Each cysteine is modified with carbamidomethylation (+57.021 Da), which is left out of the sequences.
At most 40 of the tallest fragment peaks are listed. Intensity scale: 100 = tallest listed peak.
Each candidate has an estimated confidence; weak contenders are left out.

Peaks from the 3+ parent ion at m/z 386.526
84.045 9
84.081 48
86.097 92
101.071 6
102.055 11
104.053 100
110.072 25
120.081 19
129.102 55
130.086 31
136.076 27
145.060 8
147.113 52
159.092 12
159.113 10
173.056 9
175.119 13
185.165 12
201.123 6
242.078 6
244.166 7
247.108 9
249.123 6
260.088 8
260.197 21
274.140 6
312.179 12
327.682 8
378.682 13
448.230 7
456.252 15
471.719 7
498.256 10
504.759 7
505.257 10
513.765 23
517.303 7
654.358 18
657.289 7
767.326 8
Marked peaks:
| m/z | ion |
|---|---|
| 84.05 | imm E-H2O |
| 84.08 | imm K-NH3 |
| 86.10 | imm L/I |
| 101.07 | imm Q |
| 102.06 | imm E |
| 104.05 | imm M |
| 110.07 | imm H |
| 129.10 | y1-H2O |
| 130.09 | y1-NH3 |
| 145.06 | internal-GS |
| 147.11 | y1 |
| 173.06 | internal-N(deam)G |
| 201.12 | internal-SL |
| 242.08 | internal-N(deam)GS-H2O |
| 260.09 | internal-N(deam)GS |
| 260.20 | y2 |
| 327.68 | y5²⁺ |
| 456.25 | y8²⁺ |
| 504.76 | y9-H2O²⁺ |
| 505.26 | y9-NH3²⁺ |
| 513.77 | y9²⁺ |
| 517.30 | y4 |
| 654.36 | y5 |
Best hit: MN(deam)GSLHQELK
Reliability: firm
PTMs: deamidation on N2
Formula: C48H80N14O17S
Theoretical neutral mass: 1156.5547 Da
Share of listed intensity explained: 76%
Backbone bonds with an ion: 6 of 9
Protein: DENN domain-containing protein 3 (DENND3, A2RUS2)
Taxon: Homo sapiens
Precursor neutral mass: 1156.556 Da
Stretches of unproven order: G3-L5, Q7-E8

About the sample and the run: Organism(s): Homo sapiens. Conditions of this sample: material: peripheral blood mononuclear cell nuclear extract; treatment: none (nuclear proteome); extract: nuclear extract, FASP digest; method: label-free, SAX fractionation; fraction: SAX pH 8. Digestion: trypsin. For these spectra the fragmentation method was HCD.